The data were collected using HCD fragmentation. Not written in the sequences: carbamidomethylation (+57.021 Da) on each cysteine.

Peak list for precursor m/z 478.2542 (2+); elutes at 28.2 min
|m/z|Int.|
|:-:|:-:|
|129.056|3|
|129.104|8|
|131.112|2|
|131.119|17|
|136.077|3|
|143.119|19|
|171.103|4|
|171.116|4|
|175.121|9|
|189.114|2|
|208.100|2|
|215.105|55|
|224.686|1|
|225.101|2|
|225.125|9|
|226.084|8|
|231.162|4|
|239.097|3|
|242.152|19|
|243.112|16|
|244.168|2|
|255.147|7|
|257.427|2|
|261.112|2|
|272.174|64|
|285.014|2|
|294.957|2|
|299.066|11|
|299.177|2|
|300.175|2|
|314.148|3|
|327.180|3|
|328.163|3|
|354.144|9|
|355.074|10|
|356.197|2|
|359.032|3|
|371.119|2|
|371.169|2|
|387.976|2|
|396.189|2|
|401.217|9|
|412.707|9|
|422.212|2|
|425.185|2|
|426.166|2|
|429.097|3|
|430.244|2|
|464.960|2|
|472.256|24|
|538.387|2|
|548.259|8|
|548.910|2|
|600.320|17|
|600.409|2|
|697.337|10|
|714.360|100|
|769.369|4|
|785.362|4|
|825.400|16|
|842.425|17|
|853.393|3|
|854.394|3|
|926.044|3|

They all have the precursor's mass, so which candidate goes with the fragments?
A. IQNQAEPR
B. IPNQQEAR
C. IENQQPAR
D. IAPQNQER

Candidate A, IQNQAEPR.

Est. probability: 99%
Peak annotations: 175.121 is y(1) | 272.174 is y(2) | 401.217 is y(3) | 472.256 is y(4) | 600.320 is y(5) | 714.360 is y(6) | 842.425 is y(7) | 242.152 is b(2) | 356.197 is b(3) | 255.147 is y(2)-NH3 | 697.337 is y(6)-NH3 | 825.400 is y(7)-NH3 | 412.707 is y(7)-H2O++ | 225.125 is b(2)-NH3 | 243.112 is int QN | 314.148 is int NQA | 371.169 is int QNQ